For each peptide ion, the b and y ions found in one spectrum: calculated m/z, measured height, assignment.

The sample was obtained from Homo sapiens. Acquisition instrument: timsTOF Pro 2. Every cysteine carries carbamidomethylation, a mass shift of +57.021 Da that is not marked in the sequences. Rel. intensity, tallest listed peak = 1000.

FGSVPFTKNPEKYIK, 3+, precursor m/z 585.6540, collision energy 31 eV
{"mz": 391.1976, "int": 187} (b4)
{"mz": 510.2979, "int": 554} (y8 2+)
{"mz": 551.3552, "int": 428} (y4)
{"mz": 560.8217, "int": 807} (y9 2+)
{"mz": 634.3559, "int": 850} (y10 2+)
{"mz": 680.3978, "int": 566} (y5)
{"mz": 682.8823, "int": 976} (y11 2+)
{"mz": 732.4165, "int": 723} (y12 2+)
{"mz": 748.3826, "int": 542} (b13 2+)
{"mz": 775.9325, "int": 675} (y13 2+)
{"mz": 777.4505, "int": 343} (y6)
{"mz": 804.4432, "int": 946} (y14 2+)
{"mz": 804.9247, "int": 789} (b14 2+)
{"mz": 864.4614, "int": 235} (b8)
{"mz": 891.4935, "int": 1000} (y7)
{"mz": 1120.6361, "int": 645} (y9)
{"mz": 1267.7045, "int": 301} (y10)
{"mz": 1364.7573, "int": 313} (y11)

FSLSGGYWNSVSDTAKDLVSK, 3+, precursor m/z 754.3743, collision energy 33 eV
{"mz": 435.2238, "int": 375} (b4)
{"mz": 488.7691, "int": 695} (y9 2+)
{"mz": 532.2852, "int": 914} (y10 2+)
{"mz": 581.8193, "int": 570} (y11 2+)
{"mz": 682.3568, "int": 94} (y13 2+)
{"mz": 760.4564, "int": 359} (y7)
{"mz": 775.3965, "int": 820} (y14 2+)
{"mz": 856.9282, "int": 539} (y15 2+)
{"mz": 861.5040, "int": 602} (y8)
{"mz": 885.4388, "int": 859} (y16 2+)
{"mz": 908.4128, "int": 562} (b17 2+)
{"mz": 913.9496, "int": 922} (y17 2+)
{"mz": 957.4656, "int": 703} (y18 2+)
{"mz": 976.5309, "int": 438} (y9)
{"mz": 1014.0076, "int": 1000} (y19 2+)
{"mz": 1057.5237, "int": 789} (y20 2+)

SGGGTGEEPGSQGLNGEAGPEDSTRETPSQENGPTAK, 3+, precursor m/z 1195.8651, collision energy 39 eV
{"mz": 473.2718, "int": 604} (y5)
{"mz": 716.3574, "int": 885} (y7)
{"mz": 801.8895, "int": 1000} (y15 2+)
{"mz": 1214.5284, "int": 115} (b14)
{"mz": 1328.5713, "int": 323} (b15)
{"mz": 1435.6190, "int": 979} (b30 2+)

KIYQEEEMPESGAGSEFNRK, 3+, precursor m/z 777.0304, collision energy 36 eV
{"mz": 419.2143, "int": 903} (y7 2+)
{"mz": 460.7216, "int": 788} (b7 2+)
{"mz": 526.7596, "int": 1000} (y10 2+)
{"mz": 533.3082, "int": 648} (b4)
{"mz": 639.8073, "int": 952} (y12 2+)
{"mz": 682.8055, "int": 746} (b11 2+)
{"mz": 898.8914, "int": 600} (y16 2+)
{"mz": 908.4584, "int": 430} (y8)
{"mz": 962.9207, "int": 461} (y17 2+)
{"mz": 1051.4764, "int": 418} (b8)
{"mz": 1052.5120, "int": 455} (y10)
{"mz": 1278.6073, "int": 540} (y12)

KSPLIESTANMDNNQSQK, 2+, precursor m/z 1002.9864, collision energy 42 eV
{"mz": 426.2711, "int": 684} (b4)
{"mz": 539.3552, "int": 735} (b5)
{"mz": 718.3478, "int": 564} (y6)
{"mz": 833.3748, "int": 197} (y7)
{"mz": 1041.5575, "int": 581} (b10)
{"mz": 1078.4583, "int": 1000} (y9)
{"mz": 1337.5751, "int": 214} (y12)

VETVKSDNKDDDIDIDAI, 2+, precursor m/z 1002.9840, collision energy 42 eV
{"mz": 330.1660, "int": 1000} (b3)
{"mz": 431.2500, "int": 695} (y4)
{"mz": 659.3610, "int": 495} (y6)
{"mz": 889.4149, "int": 263} (y8)
{"mz": 1231.5801, "int": 358} (b11)
{"mz": 1448.6387, "int": 284} (y13)

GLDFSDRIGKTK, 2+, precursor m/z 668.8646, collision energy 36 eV
{"mz": 248.1605, "int": 512} (y2)
{"mz": 286.1397, "int": 638} (b3)
{"mz": 376.2554, "int": 213} (y3)
{"mz": 433.2082, "int": 638} (b4)
{"mz": 433.2769, "int": 425} (y4)
{"mz": 546.3610, "int": 512} (y5)
{"mz": 635.2672, "int": 583} (b6)
{"mz": 702.4621, "int": 771} (y6)
{"mz": 791.3682, "int": 1000} (b7)
{"mz": 817.4890, "int": 315} (y7)
{"mz": 904.4523, "int": 756} (b8)
{"mz": 904.5211, "int": 803} (y8)
{"mz": 961.4738, "int": 394} (b9)
{"mz": 1051.5895, "int": 520} (y9)
{"mz": 1089.5687, "int": 465} (b10)
{"mz": 1166.6165, "int": 504} (y10)
{"mz": 1190.6165, "int": 465} (b11)

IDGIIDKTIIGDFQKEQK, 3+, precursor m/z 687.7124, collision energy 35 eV
{"mz": 286.1397, "int": 1000} (b3)
{"mz": 399.2238, "int": 554} (b4)
{"mz": 404.2140, "int": 384} (y3)
{"mz": 404.2216, "int": 627} (y6 2+)
{"mz": 461.7351, "int": 701} (y7 2+)
{"mz": 490.2458, "int": 746} (y8 2+)
{"mz": 532.3090, "int": 418} (y4)
{"mz": 546.7878, "int": 655} (y9 2+)
{"mz": 570.3372, "int": 311} (b11 2+)
{"mz": 603.3299, "int": 836} (y10 2+)
{"mz": 653.8537, "int": 378} (y11 2+)
{"mz": 660.3675, "int": 638} (y5)
{"mz": 717.9012, "int": 746} (y12 2+)
{"mz": 755.4298, "int": 339} (b7)
{"mz": 775.4147, "int": 684} (y13 2+)
{"mz": 807.4359, "int": 198} (y6)
{"mz": 831.9567, "int": 531} (y14 2+)
{"mz": 856.4775, "int": 407} (b8)
{"mz": 888.4987, "int": 282} (y15 2+)
{"mz": 917.0095, "int": 695} (y16 2+)
{"mz": 922.4629, "int": 475} (y7)
{"mz": 958.0122, "int": 373} (b17 2+)
{"mz": 969.5615, "int": 802} (b9)
{"mz": 974.5229, "int": 604} (y17 2+)
{"mz": 979.4843, "int": 729} (y8)
{"mz": 1092.5684, "int": 345} (y9)
{"mz": 1306.7002, "int": 469} (y11)
{"mz": 1549.8220, "int": 271} (y13)

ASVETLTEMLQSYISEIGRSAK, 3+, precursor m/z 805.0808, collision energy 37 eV
{"mz": 387.1874, "int": 934} (b4)
{"mz": 461.2831, "int": 423} (y4)
{"mz": 488.2351, "int": 297} (b5)
{"mz": 562.3090, "int": 830} (y10 2+)
{"mz": 631.3886, "int": 203} (y6)
{"mz": 702.3668, "int": 319} (b7)
{"mz": 726.3963, "int": 610} (y13 2+)
{"mz": 791.9165, "int": 852} (y14 2+)
{"mz": 847.4632, "int": 511} (y8)
{"mz": 856.4378, "int": 973} (y15 2+)
{"mz": 906.9617, "int": 945} (y16 2+)
{"mz": 960.5472, "int": 110} (y9)
{"mz": 963.5037, "int": 758} (y17 2+)
{"mz": 1014.0275, "int": 1000} (y18 2+)
{"mz": 1078.5488, "int": 813} (y19 2+)
{"mz": 1128.0830, "int": 544} (y20 2+)
{"mz": 1171.5990, "int": 385} (y21 2+)
{"mz": 1338.7012, "int": 280} (y12)

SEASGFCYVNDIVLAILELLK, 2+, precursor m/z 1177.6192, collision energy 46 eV
{"mz": 579.2409, "int": 400} (b6)
{"mz": 728.4916, "int": 922} (y6)
{"mz": 739.2715, "int": 1000} (b7)
{"mz": 902.3349, "int": 911} (b8)
{"mz": 1001.4033, "int": 811} (b9)
{"mz": 1353.8352, "int": 100} (y12)
{"mz": 1442.6256, "int": 556} (b13)

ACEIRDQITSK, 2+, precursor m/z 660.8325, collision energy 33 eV
{"mz": 361.1176, "int": 1000} (b3)
{"mz": 576.3351, "int": 804} (y5)
{"mz": 691.3621, "int": 794} (y6)
{"mz": 745.3298, "int": 529} (b6)
{"mz": 873.3883, "int": 480} (b7)
{"mz": 986.4724, "int": 490} (b8)
{"mz": 1087.5200, "int": 451} (b9)
{"mz": 1174.5521, "int": 618} (b10)